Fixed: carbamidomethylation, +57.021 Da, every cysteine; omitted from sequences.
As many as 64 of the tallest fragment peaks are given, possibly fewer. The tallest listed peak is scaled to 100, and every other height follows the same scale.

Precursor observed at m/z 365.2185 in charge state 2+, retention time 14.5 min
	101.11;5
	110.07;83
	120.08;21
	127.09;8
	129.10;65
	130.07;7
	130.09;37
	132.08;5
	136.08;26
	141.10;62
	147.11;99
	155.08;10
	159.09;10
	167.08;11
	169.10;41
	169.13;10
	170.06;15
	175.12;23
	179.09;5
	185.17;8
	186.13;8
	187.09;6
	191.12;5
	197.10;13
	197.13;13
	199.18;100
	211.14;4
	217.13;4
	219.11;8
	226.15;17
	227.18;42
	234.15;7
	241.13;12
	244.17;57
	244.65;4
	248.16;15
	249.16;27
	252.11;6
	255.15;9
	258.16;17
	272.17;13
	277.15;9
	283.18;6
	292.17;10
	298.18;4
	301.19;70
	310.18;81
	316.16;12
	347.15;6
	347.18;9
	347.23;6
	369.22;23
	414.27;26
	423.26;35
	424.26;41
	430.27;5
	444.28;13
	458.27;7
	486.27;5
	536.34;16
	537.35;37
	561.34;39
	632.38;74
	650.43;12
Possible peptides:
#1 PAFLGPK [firm, 99%]
Modifications: none
Calculated mass: 728.4221 Da
Mass error: +0.5 ppm
Matched intensity: 43%
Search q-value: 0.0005
From protein: Elongation factor 1-gamma 2 (TEF4, P36008)
Organism: Saccharomyces cerevisiae
Matched peaks:
  147.11 y1 +K
  244.17 y2 +P
  301.19 y3 +G
  414.27 y4 +L
  561.34 y5 +F
  632.38 y6 +A
  169.10 b2 +PA
  316.16 b3 +F
  486.27 b5 +LG
  129.10 y1-18
  130.09 y1-17
  226.15 y2-18
  283.18 y3-18
  141.10 a2
  458.27 a5
  101.11 Imm-K
  120.08 Imm-F

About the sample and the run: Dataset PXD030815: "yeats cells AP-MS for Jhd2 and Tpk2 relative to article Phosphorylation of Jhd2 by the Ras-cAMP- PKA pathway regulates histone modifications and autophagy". The sample was prepared from Saccharomyces cerevisiae. The sample: material: affinity-purified protein complexes from cell lysate; medium: YPD rich medium; time: grown to OD600 1.0; extract: anti-FLAG or IgG bead affinity purification, on-bead trypsin digest. Proteins were cut into peptides with trypsin. Instrument: Q Exactive HF (fragmentation by HCD).